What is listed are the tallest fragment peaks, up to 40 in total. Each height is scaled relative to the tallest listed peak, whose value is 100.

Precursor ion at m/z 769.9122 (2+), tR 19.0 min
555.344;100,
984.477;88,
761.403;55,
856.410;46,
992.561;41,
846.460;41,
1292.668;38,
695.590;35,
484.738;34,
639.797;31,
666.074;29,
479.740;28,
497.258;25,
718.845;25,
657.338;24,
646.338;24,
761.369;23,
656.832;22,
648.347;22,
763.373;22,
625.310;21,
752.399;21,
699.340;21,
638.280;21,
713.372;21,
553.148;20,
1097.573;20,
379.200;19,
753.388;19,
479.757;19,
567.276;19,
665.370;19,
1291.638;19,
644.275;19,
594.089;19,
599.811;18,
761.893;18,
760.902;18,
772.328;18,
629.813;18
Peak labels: y5+ (555.34); b8+ (984.48); parent-NH3++ (761.40); b7+ (856.41); y7+ (846.46); y11++ iso1 (657.34); b11++ (646.34); y11++ (656.83); y12++ (713.37); y9+ (1097.57); y10++ (599.81); parent-H2O++ (760.90)
Assignment: LLNTNHYQPPLTK (99%)
PTMs: none; Cleavages seen: 8 of 12; Order taken from the database: N5-H6, P9-L11, T12-K13

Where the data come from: Recorded for this sample: organism: Macaca fascicularis; material: sperm. The peptides result from digestion with trypsin. Acquisition instrument: timsTOF Pro.